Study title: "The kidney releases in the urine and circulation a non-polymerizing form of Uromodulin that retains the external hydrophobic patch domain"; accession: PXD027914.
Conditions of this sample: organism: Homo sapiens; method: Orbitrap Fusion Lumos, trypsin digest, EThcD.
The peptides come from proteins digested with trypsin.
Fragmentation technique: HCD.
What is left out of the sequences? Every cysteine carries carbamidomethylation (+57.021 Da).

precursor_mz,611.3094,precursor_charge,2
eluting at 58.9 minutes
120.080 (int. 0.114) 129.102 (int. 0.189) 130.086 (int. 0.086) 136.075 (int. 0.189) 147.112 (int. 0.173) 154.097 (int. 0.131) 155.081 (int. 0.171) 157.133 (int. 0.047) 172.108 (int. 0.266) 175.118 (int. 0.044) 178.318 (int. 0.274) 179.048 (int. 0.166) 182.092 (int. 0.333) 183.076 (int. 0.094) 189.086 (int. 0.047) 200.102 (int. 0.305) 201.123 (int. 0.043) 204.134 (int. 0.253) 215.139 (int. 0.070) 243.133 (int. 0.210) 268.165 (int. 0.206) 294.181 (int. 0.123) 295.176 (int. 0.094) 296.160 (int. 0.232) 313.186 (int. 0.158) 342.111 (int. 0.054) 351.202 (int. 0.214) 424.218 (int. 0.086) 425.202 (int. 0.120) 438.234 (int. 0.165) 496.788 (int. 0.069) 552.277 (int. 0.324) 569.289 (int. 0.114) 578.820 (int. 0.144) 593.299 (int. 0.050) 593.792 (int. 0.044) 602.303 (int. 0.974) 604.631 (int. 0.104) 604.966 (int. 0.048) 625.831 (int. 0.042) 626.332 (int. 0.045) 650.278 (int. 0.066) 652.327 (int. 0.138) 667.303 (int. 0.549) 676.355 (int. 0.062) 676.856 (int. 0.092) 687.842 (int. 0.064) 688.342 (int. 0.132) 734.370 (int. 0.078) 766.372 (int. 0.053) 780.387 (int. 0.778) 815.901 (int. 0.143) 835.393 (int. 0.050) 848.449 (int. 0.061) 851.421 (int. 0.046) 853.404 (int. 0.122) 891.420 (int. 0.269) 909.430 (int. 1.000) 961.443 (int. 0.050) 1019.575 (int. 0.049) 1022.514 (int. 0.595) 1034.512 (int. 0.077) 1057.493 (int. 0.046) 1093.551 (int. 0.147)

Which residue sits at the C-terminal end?
That is lysine (K).

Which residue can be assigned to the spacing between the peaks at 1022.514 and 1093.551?
Difference 71.037, in line with alanine (A) (residue mass 71.037).

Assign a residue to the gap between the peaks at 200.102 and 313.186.
It works out to 113.084, which fits leucine or isoleucine (L/I) (residue mass 113.084).

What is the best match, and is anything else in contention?
QAIELDNSFGK - 99%

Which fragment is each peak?
909.430 [y8], 602.303 [precursor-H2O 2+], 780.387 [y7], 1022.514 [y9], 667.303 [y6], 182.092 [b2-H2O], 552.277 [y5], 200.102 [b2], 891.420 [y8-H2O], 172.108 [a2], 204.134 [y2], 296.160 [b3-NH3], 351.202 [y3], 243.133 [int IE], 129.102 [y1-H2O], 147.112 [y1], 438.234 [y4], 313.186 [b3], 1093.551 [y10], 652.327 [b6-H2O], 853.404 [b8-H2O], 425.202 [b4-NH3], 120.080 [Imm-F], 295.176 [b3-H2O], 183.076 [b2-NH3], 130.086 [y1-NH3], 424.218 [b4-H2O], 215.139 [int IE-CO], 650.278 [y6-NH3], 766.372 [b7-H2O], 1057.493 [b10-H2O]

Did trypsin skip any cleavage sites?
No.